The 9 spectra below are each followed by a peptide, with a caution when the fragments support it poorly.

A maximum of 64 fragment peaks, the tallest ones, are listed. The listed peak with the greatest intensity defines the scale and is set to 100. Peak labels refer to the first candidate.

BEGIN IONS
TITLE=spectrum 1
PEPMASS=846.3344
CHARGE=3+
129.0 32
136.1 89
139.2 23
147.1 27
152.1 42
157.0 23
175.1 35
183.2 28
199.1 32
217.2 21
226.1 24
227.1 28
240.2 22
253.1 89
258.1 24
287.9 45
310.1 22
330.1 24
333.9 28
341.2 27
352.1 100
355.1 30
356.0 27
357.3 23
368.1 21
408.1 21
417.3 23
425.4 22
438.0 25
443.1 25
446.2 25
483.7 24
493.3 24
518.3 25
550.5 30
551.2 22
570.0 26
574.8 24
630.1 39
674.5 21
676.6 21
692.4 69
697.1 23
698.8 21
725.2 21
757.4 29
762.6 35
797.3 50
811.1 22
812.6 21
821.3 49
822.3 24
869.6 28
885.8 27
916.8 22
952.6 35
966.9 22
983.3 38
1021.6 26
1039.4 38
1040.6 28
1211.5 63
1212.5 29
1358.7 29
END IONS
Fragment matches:
175.1	y1 +R
287.9	y2 +L
417.3	y3 +E
518.3	y4 +T
692.4	y6 +SS
821.3	y7 +E
1039.4	y9 +SM
1358.7	y12 +FGD
253.1	b2 +DH
352.1	b3 +V
966.9	b17^2
310.1	b6-98^2
952.6	y8 or y17-98^2
1211.5	y11 or y21^2
822.3	y7 iso1
1040.6	y9 iso1
Sequences that fit:
- DHVPST(+79.97)PTS(+79.97)PFGDSMESSTELR: 50%
- DHVPS(+79.97)TPTS(+79.97)PFGDSMESSTELR: 20%
- DHVPS(+79.97)T(+79.97)PTSPFGDSMESSTELR: 10%
- DHVPST(+79.97)PT(+79.97)SPFGDSMESSTELR: 5%
Positional isomers that this scan does not fully resolve.
Neutral mass: 2535.981 Da

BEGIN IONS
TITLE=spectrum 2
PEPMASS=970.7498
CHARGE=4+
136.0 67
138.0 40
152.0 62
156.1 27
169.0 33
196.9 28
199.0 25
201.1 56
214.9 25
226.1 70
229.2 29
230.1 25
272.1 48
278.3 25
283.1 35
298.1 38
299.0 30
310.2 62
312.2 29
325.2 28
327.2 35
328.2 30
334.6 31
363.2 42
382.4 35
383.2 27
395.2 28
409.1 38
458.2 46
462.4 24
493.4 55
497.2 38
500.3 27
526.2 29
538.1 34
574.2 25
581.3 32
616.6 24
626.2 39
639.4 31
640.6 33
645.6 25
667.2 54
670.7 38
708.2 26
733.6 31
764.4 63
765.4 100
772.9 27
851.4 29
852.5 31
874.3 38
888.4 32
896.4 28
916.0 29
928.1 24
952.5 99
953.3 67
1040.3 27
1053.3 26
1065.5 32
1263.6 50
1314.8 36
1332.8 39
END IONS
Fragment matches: no ion series assigned
Sequences that fit: no confident match
Neutral mass: 3878.970 Da

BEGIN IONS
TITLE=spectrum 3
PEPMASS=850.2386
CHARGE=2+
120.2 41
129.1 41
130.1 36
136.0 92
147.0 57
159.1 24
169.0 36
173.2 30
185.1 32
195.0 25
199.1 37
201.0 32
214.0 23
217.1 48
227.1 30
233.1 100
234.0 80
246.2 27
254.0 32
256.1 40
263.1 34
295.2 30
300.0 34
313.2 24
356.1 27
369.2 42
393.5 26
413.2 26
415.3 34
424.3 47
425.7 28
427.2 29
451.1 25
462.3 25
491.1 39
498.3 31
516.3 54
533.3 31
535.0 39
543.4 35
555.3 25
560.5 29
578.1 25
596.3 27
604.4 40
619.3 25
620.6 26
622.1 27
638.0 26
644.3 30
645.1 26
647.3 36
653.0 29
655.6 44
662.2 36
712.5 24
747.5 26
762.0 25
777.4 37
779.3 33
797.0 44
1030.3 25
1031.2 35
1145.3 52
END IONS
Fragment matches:
147.0	y1 +K
516.3	y4 +S(+79.97)DS
543.4	b4
129.1	y1-18
533.3	y5-98
662.2	y6-98
777.4	y7-98
233.1	a2
120.2	immonium F
Sequences that fit:
- LFDS(+79.97)S(+79.97)DDEDS(+79.97)DSK: 80%
- LFDSS(+79.97)DDEDS(+79.97)DS(+79.97)K: 10%
- LFDS(+79.97)SDDEDS(+79.97)DS(+79.97)K: 5%
Positional isomers that this scan does not fully resolve.
Neutral mass: 1698.463 Da

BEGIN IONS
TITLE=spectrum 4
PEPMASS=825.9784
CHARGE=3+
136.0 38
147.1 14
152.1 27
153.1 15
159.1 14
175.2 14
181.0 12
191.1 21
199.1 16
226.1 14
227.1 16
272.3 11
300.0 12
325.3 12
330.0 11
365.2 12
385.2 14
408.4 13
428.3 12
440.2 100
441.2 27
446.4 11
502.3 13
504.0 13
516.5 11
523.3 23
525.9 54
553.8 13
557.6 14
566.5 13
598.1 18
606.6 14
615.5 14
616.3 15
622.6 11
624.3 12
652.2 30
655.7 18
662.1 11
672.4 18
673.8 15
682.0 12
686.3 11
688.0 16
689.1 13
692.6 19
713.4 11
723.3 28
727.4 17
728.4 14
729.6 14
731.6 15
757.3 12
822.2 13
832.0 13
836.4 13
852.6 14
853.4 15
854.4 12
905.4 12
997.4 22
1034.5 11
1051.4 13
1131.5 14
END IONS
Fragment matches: no ion series assigned
Sequences that fit: not identified
Neutral mass: 2474.913 Da

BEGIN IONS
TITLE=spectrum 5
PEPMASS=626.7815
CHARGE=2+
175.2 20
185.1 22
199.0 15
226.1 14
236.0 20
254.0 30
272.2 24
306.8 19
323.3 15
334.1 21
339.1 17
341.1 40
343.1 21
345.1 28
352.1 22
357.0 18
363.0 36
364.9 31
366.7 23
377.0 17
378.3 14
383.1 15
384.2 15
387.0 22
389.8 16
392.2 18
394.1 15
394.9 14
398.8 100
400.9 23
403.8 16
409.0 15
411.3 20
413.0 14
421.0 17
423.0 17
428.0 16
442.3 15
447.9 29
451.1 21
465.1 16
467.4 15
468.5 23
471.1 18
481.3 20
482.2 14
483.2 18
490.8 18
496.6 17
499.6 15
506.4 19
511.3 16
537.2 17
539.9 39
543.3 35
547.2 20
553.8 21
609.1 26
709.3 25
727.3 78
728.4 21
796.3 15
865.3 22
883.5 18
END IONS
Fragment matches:
345.1	y3 +LGR
543.3	y5 +PT
727.3	y7 +PS
447.9	y8^2 +S(+79.97)
539.9	y10^2 +PS
272.2	b3 +SSP
796.3	y8-98
398.8	y8-98^2
883.5	y9-98
254.0	b3-18
341.1	b4-18
428.0	b5-98
175.2	y1 or b2
728.4	y7 iso1
Sequences that fit:
- SSPSS(+79.97)PSPTLGR: 90%
Monoisotopic mass: 1251.5496 Da
Explained intensity: 34%
Neutral mass: 1251.548 Da

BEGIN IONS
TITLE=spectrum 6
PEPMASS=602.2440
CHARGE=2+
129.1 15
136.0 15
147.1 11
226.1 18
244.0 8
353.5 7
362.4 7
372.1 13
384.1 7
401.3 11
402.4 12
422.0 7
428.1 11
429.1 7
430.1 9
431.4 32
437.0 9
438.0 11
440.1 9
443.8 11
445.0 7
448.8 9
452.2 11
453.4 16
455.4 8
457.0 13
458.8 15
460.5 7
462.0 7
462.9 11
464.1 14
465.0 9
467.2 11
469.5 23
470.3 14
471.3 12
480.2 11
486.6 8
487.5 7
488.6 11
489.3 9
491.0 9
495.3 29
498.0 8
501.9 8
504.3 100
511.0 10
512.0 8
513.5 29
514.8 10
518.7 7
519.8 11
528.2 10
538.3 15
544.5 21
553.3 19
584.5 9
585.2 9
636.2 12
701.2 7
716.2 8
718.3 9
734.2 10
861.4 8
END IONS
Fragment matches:
147.1	y1 +K
372.1	y3 +PK
636.2	y5 +PS(+79.97)
401.3	b3 +ERD
129.1	y1-18
538.3	y5-98
384.1	b3-17
734.2	b6-98
553.3	prec-98^2
Sequences that fit:
- ERDS(+79.97)PS(+79.97)PKK: 98%
Monoisotopic mass: 1202.4734 Da
Explained intensity: 14%
Neutral mass: 1202.473 Da

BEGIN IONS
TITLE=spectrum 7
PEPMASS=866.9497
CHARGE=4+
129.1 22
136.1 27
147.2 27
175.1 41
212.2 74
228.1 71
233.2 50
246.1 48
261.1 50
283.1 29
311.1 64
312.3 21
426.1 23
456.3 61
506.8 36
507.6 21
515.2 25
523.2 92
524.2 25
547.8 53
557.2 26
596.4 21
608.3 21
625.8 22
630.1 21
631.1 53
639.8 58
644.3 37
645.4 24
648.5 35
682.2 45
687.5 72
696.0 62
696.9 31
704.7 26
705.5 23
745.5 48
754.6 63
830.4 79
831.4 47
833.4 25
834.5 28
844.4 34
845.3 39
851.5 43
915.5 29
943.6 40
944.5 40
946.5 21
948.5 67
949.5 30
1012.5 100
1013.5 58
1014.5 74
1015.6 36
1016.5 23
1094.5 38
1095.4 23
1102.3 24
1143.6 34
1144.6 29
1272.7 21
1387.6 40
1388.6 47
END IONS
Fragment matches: no ion series assigned
Sequences that fit: unknown
Neutral mass: 3463.770 Da

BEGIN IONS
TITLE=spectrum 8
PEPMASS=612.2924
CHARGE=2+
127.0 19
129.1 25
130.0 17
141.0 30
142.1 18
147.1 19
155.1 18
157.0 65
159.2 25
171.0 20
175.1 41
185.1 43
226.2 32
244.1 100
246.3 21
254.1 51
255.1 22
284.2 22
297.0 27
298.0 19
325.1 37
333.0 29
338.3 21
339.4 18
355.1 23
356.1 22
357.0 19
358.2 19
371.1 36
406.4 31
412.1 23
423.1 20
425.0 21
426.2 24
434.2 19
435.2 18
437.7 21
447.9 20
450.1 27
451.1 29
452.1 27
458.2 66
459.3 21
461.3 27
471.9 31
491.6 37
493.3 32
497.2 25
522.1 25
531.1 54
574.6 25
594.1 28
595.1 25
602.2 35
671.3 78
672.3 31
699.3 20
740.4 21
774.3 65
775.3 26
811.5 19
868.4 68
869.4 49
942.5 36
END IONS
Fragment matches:
175.1	y1 +R
246.3	y2 +A
333.0	y3 +S
461.3	y4 +Q
671.3	y6 +PL
157.0	y1-18
740.4	y7-98
811.5	y8-98
406.4	y8-98^2
868.4	y9-98
127.0	b2-18
297.0	b4-18
672.3	y6 iso1
Sequences that fit:
- SGLGAS(+79.97)PLQSAR: 98%
Monoisotopic mass: 1222.5707 Da
Explained intensity: 24%
Neutral mass: 1222.570 Da

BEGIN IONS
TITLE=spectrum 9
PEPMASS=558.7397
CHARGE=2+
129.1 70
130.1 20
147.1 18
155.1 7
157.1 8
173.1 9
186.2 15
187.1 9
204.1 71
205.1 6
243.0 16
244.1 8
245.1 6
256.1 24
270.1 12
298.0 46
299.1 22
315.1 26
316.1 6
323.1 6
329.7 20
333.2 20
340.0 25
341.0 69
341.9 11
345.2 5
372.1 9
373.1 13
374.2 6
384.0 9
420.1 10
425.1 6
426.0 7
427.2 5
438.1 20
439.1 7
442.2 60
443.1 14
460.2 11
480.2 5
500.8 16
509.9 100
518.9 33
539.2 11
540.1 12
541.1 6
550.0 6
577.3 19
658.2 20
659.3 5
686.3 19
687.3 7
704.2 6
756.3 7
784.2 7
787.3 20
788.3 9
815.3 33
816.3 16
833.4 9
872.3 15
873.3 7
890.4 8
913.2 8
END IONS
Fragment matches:
147.1	y1 +K
204.1	y2 +G
333.2	y3 +E
480.2	y4 +F
577.3	y5 +P
373.1	b3 +RSE
540.1	b4 +S(+79.97)
784.2	b6 +PF
913.2	b7 +E
186.2	y2-18
315.1	y3-18
442.2	b4-98
539.2	b5-98
686.3	b6-98
815.3	b7-98
872.3	b8-98
129.1	a1
345.2	a3
756.3	a6
509.9	prec-98^2
443.1	b4-98 iso1
687.3	b6-98 iso1
816.3	b7-98 iso1
Sequences that fit:
- RSES(+79.97)PFEGK: 99%
Monoisotopic mass: 1115.4649 Da
Explained intensity: 50%
Neutral mass: 1115.465 Da

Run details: The sample derives from Mus musculus. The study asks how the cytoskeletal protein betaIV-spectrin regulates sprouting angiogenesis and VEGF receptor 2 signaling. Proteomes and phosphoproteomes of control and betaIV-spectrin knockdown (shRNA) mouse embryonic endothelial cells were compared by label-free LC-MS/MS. Instrument = Orbitrap Fusion Lumos. Fragments were measured at unit resolution, so match them within 0.5 m/z.